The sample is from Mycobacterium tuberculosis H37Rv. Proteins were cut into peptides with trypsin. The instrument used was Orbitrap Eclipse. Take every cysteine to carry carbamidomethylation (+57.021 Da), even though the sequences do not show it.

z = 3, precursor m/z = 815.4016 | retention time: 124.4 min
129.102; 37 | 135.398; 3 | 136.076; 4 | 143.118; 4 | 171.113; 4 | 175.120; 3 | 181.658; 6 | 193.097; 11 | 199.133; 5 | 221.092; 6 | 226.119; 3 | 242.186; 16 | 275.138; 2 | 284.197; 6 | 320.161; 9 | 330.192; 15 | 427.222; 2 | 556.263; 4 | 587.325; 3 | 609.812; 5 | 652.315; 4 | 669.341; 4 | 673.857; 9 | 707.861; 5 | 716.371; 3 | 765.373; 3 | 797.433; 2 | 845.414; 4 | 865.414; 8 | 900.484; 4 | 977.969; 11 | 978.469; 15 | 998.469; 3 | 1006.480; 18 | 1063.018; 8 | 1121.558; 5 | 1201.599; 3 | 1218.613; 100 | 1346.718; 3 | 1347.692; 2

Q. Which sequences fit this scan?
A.
- GYVLGPQAEDNVWDLTPEERR 0.99

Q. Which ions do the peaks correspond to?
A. {"imm(Y)": 136.076, "y(1)": 175.120, "a(2)": 193.097, "b(2)": 221.092, "b(3)": 320.161, "int DLTP": 427.222, "b(6)": 587.325, "y(11)++": 707.861, "y(12)++": 765.373, "y(14)++": 865.414, "y(7)": 900.484, "y(16)++": 977.969, "y(16)++ M+1": 978.469, "y(17)++": 1006.480, "y(18)++": 1063.018, "y(9)": 1201.599}
Likely co-fragmented peptide: GLLKPIYEENQLGR/2 at m/z 815.45, with b(2) 171.113, b(3) 284.197, y(6) 716.371, y(7) 845.414, y(9) 1121.558, y(10) 1218.613, y(11) 1346.718